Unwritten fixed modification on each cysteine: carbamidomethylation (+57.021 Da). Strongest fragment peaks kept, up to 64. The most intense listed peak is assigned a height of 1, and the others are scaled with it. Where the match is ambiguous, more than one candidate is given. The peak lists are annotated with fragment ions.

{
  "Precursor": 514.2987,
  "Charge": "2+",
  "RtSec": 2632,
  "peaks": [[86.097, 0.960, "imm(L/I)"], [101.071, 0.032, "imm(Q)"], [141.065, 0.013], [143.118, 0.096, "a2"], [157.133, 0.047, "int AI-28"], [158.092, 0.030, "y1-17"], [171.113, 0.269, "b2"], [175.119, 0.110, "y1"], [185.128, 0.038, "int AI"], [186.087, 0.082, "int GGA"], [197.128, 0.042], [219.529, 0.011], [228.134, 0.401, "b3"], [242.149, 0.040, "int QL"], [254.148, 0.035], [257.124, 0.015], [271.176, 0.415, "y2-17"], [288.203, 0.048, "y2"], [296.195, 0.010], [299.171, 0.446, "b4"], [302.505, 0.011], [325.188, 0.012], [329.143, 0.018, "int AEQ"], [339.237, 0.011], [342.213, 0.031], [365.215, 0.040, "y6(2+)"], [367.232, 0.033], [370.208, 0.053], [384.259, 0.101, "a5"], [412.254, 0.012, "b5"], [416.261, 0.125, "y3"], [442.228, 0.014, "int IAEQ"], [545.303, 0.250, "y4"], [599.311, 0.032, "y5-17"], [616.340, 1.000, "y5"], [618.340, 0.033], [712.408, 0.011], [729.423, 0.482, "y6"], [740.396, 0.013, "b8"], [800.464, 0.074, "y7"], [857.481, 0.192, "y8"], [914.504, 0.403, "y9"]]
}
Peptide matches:
- LGGAIAEQLR (0.99)
PTMs: none; Molecular formula: C44H78N14O14; Calculated monoisotopic mass: 1026.5822 Da; Mass error: +0.6 ppm; Matched intensity: 95%; Bond coverage: 9 of 9; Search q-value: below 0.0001; Source protein: Beta-ureidopropionase (100113520, A0A7M7G525); Neutral mass: 1026.583 Da; Order not shown by the fragments: none

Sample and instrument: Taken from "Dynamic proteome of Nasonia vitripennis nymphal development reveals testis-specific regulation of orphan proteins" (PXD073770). The sample was taken from Nasonia vitripennis. Proteins were cut into peptides with trypsin. Mass spectrometer used: Q Exactive HF.